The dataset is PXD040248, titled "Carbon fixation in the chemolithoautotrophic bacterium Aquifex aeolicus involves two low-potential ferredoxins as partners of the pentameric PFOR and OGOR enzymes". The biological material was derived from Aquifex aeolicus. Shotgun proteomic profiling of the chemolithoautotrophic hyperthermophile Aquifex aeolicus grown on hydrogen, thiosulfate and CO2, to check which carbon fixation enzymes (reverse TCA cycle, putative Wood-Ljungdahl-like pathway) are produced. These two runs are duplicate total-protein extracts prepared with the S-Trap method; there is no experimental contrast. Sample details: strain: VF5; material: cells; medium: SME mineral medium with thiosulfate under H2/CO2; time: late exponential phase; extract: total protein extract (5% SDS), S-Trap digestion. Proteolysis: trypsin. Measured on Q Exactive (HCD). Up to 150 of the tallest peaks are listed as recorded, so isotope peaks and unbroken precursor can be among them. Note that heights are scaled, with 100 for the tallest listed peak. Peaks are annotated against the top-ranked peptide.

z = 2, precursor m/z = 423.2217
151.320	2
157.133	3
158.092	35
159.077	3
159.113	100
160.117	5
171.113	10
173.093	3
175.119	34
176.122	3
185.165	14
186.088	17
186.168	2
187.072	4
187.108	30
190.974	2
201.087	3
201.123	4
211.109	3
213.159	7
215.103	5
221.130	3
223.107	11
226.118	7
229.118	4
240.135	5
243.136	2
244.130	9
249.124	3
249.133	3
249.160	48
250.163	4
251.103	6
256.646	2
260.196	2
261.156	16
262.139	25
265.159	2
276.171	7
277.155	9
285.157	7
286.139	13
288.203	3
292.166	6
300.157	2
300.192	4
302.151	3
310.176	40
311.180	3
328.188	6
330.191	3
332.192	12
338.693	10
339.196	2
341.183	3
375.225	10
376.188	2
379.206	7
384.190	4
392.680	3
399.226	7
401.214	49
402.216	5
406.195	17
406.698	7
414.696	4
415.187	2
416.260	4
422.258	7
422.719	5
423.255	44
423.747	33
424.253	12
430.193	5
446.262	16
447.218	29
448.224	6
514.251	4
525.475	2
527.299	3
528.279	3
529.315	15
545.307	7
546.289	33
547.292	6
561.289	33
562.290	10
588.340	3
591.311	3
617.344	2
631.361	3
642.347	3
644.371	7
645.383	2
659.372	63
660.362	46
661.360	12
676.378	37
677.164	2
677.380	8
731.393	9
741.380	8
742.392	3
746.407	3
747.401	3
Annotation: 262.139 y2, 375.225 y3, 446.262 y4, 561.289 y5, 660.362 y6, 731.393 y7, 186.088 b2, 285.157 b3, 244.130 y2-H2O, 642.347 y6-H2O, 158.092 a2, 286.139 int AVD, 300.157 int DAI, 399.226 int VDAI, 415.187 int DAID, 562.290 y5 13C, 661.360 y6 13C
Peptide: NAVDAIDK [99%]
Calculated mass: 844.4290 Da
Matched intensity: 22%
Protein match: ATP-dependent 6-phosphofructokinase (pfkA, O67605)
Species: Aquifex aeolicus
Likely interfering peptide: SVLVDANK (2+), giving 187.108 b2, 261.156 y2, 300.192 b3, 332.192 y3, 447.218 y4, 546.289 y5, 659.372 y6